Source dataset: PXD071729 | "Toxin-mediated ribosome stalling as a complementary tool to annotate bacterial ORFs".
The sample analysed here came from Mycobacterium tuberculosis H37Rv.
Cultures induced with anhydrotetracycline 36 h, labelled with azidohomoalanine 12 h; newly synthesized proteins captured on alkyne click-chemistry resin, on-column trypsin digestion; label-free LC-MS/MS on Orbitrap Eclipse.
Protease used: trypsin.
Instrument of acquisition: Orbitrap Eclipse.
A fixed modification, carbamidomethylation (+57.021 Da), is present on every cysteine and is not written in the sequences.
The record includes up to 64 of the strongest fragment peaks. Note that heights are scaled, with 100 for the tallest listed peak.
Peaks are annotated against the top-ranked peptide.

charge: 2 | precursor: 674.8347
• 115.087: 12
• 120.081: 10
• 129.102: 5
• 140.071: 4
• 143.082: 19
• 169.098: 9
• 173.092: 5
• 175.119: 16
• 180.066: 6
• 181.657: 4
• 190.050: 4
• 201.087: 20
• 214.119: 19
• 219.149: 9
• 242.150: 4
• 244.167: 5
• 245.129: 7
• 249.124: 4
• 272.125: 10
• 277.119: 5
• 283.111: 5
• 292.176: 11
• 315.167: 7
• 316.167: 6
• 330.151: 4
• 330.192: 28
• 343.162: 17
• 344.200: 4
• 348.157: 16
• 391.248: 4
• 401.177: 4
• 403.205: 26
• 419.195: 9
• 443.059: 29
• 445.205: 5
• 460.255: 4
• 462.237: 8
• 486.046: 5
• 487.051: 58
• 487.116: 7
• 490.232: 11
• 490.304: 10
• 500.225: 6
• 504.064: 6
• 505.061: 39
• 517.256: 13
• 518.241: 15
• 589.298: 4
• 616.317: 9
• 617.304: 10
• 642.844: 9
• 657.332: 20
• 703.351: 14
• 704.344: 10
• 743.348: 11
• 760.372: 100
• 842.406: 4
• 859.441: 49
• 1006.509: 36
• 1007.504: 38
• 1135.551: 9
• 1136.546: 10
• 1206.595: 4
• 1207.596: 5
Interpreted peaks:
mz,ion
175.119,y1
403.205,y4
616.317,y6
703.351,y7
760.372,y8
859.441,y9
1006.509,y10
1135.551,y11
1206.595,y12
143.082,b2
214.119,b3
343.162,b4
490.232,b5
589.298,b6
500.225,y5-NH3
743.348,y8-NH3
842.406,y9-NH3
115.087,a2
315.167,a4
462.237,a5
173.092,internal AE-CO
201.087,internal AE
249.124,internal EF-CO
272.125,internal AAE
277.119,internal EF
348.157,internal AEF
419.195,internal AAEF
120.081,Imm-F
1007.504,y10 M+1
1136.546,y11 M+1
1207.596,y12 M+1
Peptide: AAAEFVGSVNGGNR (confident, 99%)
Mods: none
Calculated monoisotopic mass: 1347.6531 Da
Precursor error: +1.3 ppm
Cleavages seen: 9 of 13
From protein: Putative glutaredoxin Rv3198A (Rv3198A, P9WN17)
Position in protein: 41-54
Taxon: Mycobacterium tuberculosis
Measured neutral mass: 1347.655 Da
Stretches of unproven order: V9-N10, G11-N13